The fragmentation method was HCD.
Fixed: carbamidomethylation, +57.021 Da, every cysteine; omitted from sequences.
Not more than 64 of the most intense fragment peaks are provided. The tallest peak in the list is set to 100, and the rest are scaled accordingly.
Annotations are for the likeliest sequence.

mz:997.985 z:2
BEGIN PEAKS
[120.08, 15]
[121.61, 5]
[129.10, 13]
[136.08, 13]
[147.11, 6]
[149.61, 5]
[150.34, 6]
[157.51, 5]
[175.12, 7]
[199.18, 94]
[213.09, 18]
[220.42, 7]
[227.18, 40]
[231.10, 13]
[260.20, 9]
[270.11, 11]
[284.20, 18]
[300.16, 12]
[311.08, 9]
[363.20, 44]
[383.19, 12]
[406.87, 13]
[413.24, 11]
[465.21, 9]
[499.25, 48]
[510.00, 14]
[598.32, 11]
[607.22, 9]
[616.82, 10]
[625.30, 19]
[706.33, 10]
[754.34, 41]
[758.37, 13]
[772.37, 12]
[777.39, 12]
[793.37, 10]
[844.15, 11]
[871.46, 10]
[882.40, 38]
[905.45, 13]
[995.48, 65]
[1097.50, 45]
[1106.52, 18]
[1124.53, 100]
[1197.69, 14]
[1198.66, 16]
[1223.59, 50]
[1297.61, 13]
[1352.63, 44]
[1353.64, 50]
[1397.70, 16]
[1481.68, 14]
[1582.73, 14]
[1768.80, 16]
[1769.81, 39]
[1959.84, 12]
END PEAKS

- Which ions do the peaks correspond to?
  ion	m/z
y1	175.12
y3	363.20
y5	625.30
y6	754.34
y7	882.40
y8	995.48
y9	1124.53
y10	1223.59
y11	1352.63
y12	1481.68
y13	1582.73
y15	1768.80
b2	227.18
b3	284.20
b4	413.24
b7	772.37
y9-H2O	1106.52
b12-NH3	1353.64
a2	199.18
internal ET-H2O	213.09
internal ET	231.10
internal IGE	300.16
Imm-F	120.08

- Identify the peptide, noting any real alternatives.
    IIGETEEVELQEFDSTR [firm, 99%]

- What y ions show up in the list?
  y1, y3, y5, y6, y7, y8, y9, y10, y11, y12, y13 and y15.